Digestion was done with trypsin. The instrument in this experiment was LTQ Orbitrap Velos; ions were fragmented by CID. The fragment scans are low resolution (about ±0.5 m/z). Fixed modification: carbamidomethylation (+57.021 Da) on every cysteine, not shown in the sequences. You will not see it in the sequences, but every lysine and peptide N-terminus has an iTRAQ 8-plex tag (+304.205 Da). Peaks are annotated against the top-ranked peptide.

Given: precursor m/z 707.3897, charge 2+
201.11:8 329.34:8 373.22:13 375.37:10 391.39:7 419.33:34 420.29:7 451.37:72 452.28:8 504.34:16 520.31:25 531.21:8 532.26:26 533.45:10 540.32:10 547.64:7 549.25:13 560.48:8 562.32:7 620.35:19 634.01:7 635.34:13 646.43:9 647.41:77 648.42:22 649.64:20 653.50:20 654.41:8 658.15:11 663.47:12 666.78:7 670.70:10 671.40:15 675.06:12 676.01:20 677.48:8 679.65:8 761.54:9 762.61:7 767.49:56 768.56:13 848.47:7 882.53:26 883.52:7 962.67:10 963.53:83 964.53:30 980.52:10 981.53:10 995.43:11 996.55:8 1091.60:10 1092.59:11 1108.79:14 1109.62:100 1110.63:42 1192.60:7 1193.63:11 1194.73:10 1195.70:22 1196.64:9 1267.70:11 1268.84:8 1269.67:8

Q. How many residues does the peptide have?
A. Residue count: 7.

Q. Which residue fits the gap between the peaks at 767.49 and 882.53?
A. A difference of 115.04 is observed; it matches aspartate (D), residue mass 115.03.

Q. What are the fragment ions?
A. 375.37 y4-H2O^2, 391.39 a1, 419.33 b1, 420.29 b1 isotope, 451.37 y1, 452.28 y1 isotope, 504.34 a2, 532.26 b2, 533.45 b2 isotope, 635.34 y3-H2O, 647.41 b3, 648.42 b3 isotope, 653.50 y3, 654.41 y3 isotope, 761.54 b4, 767.49 y4, 768.56 y4 isotope, 848.47 b5, 882.53 y5, 883.52 y5 isotope, 963.53 b6, 964.53 b6 isotope

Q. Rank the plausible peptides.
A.
#1 NIDNSDK, almost certain, 99%

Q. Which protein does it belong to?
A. BAG cochaperone 2 (Bag2, A0ABK0LSR0, Rattus norvegicus), residues 183 to 189; number of other genes with the same peptide: 1.

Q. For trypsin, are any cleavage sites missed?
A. Count: 0.

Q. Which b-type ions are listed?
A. b1, b2, b3, b4, b5 and b6.